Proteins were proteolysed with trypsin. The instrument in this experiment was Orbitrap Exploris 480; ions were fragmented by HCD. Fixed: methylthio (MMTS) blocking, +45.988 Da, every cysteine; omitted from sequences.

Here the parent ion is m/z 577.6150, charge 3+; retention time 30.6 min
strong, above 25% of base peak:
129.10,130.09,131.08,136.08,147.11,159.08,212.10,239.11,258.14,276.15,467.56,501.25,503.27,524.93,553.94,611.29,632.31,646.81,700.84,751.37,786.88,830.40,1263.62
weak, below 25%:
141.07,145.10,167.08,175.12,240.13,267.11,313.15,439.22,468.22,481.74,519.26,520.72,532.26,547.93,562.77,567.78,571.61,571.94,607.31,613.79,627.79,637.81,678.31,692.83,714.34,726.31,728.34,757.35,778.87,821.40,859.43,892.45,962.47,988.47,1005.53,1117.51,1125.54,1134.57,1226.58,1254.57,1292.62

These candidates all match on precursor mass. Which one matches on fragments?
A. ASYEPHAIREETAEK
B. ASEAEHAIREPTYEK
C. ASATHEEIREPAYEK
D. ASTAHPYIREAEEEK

ASATHEEIREPAYEK, choice C.

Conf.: 0.99
Marked peaks: {"700.84": "y11(2+)", "147.11": "y1", "129.10": "y1-H2O", "136.08": "imm Y", "130.09": "y1-NH3", "159.08": "b2", "751.37": "y12(2+)", "131.08": "a2", "646.81": "b12(2+)", "258.14": "y2-H2O", "786.88": "y13(2+)", "553.94": "y14(3+)", "632.31": "y10(2+)", "212.10": "b3-H2O", "503.27": "y8(2+)", "501.25": "y12(3+)", "830.40": "y14(2+)", "276.15": "y2", "524.93": "y13(3+)", "1263.62": "y10", "239.11": "TH internal", "611.29": "b11(2+)", "1134.57": "y9", "728.34": "b13(2+)", "439.22": "y3", "562.77": "b10(2+)", "607.31": "y5", "267.11": "HE internal", "141.07": "b2-H2O", "726.31": "b7", "1005.53": "y8", "892.45": "y7", "571.94": "precursor-NH3(3+)", "1292.62": "b12", "571.61": "precursor-H2O(3+)", "637.81": "b12-H2O(2+)", "313.15": "b4-H2O", "821.40": "y14-H2O(2+)", "468.22": "b5"}